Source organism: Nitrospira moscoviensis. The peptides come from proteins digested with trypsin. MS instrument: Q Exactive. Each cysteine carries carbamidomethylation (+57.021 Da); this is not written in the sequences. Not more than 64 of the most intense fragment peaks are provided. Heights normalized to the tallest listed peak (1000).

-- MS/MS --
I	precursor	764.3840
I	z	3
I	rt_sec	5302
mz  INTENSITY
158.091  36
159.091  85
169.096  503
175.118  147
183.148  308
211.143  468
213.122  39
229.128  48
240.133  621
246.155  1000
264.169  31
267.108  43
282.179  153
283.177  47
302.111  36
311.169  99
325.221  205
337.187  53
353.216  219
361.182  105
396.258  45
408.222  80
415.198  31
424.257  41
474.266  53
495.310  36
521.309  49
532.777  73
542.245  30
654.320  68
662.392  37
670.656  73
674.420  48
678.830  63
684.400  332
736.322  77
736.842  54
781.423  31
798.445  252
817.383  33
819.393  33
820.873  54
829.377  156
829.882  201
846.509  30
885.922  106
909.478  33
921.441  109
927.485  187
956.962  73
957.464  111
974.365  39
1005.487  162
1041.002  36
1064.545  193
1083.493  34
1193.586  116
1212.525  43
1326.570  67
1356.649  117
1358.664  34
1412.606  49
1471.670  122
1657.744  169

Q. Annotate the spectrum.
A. {"175.118": "y1", "246.155": "y2", "361.182": "y3", "474.266": "y4", "684.400": "y6", "798.445": "y7", "927.485": "y8", "1064.545": "y9", "532.777": "y9^2", "1193.586": "y10", "1356.649": "y11", "678.830": "y11^2", "1471.670": "y12", "1657.744": "y13", "829.377": "y13^2", "885.922": "y14^2", "921.441": "y15^2", "956.962": "y16^2", "1005.487": "y17^2", "670.656": "y17^3", "1041.002": "y18^2", "211.143": "b2", "282.179": "b3", "521.309": "b6", "158.091": "y1-NH3", "229.128": "y2-NH3", "781.423": "y7-NH3", "909.478": "y8-H2O", "820.873": "y13-NH3^2", "264.169": "b3-H2O", "957.464": "b17-NH3^2", "183.148": "a2", "169.096": "internal PA", "240.133": "internal APA", "267.108": "internal EH", "302.111": "internal WD", "311.169": "internal APAA", "337.187": "internal PAPA", "353.216": "internal PAAI", "408.222": "internal PAPAA", "415.198": "internal IWD", "654.320": "internal PAAIWD", "159.091": "imm. W", "829.882": "y13^2 iso1"}

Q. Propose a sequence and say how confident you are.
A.
  LPAPAAIWDYEHENPLLDAR - 99%